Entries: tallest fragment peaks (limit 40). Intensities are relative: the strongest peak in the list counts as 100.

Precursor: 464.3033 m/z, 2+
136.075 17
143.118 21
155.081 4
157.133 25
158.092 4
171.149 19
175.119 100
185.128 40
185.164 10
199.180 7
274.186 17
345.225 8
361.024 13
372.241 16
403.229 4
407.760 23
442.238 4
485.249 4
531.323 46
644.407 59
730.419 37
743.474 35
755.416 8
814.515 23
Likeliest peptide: IAVIKEVR (0.99)
Modifications: none
Elemental formula: C42H78N12O11
Monoisotopic mass: 926.5913 Da
Error: +0.8 ppm
Matched intensity: 72%
Cleavages seen: 7 of 7
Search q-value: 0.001
Order not shown by the fragments: none
Peaks accounted for:
136.075 17 unknown
143.118 21 unknown
155.081 4 unknown
157.133 25 a2
158.092 4 y1-17
171.149 19 unknown
175.119 100 y1
185.128 40 b2
185.164 10 unknown
199.180 7 unknown
274.186 17 y2
345.225 8 unknown
361.024 13 unknown
372.241 16 y6^2
403.229 4 y3
407.760 23 y7^2
442.238 4 unknown
485.249 4 unknown
531.323 46 y4
644.407 59 y5
730.419 37 unknown
743.474 35 y6
755.416 8 unknown
814.515 23 y7

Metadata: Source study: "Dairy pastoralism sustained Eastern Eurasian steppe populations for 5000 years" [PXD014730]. Experimental condition: organism: Homo sapiens (ancient); material: dental calculus; extract: demineralized, SP3 protein extraction. Enzyme: trypsin. Measured on Q Exactive.